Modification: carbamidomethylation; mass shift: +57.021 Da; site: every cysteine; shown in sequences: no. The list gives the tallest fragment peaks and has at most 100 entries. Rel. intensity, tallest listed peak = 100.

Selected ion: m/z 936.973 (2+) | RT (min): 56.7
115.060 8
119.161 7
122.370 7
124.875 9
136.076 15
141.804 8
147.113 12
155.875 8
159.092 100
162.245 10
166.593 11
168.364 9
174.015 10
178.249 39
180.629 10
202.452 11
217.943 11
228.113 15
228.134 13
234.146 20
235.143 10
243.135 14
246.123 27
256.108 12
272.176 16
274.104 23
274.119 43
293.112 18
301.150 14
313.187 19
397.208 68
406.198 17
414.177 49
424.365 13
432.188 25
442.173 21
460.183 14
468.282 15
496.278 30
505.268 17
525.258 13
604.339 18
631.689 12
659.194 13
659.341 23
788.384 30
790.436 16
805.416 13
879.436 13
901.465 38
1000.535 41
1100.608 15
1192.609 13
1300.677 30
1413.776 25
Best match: ADSWLNSVVLEYVYSK - 99%
PTMs: none
Chemical formula: C87H129N19O27
Matched intensity: 62%
Backbone bonds with an ion: 11 of 15
Annotation:
136.076,imm. Y
147.113,y1
159.092,imm. W
228.134,LN internal
234.146,y2
243.135,LE internal
246.123,SW-CO internal
256.108,SW-H2O internal
274.104,b3
274.119,SW internal
293.112,EY internal
301.150,NSV internal
397.208,y3
406.198,LEY internal
432.188,a4
442.173,b4-H2O
460.183,b4
496.278,y4
505.268,VLEY internal
659.341,y5
788.384,y6
901.465,y7
1000.535,y8
1300.677,y11
1413.776,y12

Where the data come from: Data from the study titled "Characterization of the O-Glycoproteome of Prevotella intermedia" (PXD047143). The sample analysed here came from Prevotella intermedia ATCC 25611 = DSM 20706. Experimental condition: strain: ATCC 25611. Protease for the digest: trypsin. Run on Orbitrap Fusion Lumos.